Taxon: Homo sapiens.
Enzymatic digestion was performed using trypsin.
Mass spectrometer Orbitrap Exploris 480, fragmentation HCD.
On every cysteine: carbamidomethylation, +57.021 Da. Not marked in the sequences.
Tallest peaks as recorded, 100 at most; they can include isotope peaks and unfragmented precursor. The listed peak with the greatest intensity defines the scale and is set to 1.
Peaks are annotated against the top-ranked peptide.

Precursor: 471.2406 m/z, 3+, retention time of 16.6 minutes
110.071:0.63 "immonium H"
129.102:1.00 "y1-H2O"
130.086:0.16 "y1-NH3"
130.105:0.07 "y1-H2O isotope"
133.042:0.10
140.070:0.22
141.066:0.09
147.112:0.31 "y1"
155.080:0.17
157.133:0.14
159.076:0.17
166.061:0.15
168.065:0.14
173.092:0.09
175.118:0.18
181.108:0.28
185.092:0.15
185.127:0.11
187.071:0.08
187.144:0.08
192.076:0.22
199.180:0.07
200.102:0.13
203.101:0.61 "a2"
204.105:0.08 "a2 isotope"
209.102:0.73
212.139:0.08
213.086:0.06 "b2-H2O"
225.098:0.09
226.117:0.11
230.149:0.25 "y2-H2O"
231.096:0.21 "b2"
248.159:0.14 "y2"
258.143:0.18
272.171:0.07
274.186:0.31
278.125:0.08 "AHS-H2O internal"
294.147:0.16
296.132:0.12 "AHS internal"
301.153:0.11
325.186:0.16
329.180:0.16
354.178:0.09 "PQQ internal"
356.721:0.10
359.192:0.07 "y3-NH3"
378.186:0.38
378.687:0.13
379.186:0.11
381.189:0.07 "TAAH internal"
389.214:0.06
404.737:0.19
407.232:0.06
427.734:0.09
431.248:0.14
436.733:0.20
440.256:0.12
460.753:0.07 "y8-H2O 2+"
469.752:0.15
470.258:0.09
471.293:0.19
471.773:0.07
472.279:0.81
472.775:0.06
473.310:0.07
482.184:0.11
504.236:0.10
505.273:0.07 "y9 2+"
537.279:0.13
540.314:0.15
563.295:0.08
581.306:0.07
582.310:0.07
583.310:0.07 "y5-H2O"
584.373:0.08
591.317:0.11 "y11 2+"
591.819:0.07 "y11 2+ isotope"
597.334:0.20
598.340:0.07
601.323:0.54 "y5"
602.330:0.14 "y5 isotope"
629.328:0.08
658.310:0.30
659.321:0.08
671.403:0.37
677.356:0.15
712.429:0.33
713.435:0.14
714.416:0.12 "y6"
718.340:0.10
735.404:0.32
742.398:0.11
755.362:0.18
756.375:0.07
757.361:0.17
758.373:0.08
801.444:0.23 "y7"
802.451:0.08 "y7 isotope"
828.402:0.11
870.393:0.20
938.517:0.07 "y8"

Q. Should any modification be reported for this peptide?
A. No, there is none to report.

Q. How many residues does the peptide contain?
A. 13 amino acid residues.

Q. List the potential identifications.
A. TETAAHSLPQQTK
Reliability: firm, 99%

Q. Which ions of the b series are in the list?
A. b2.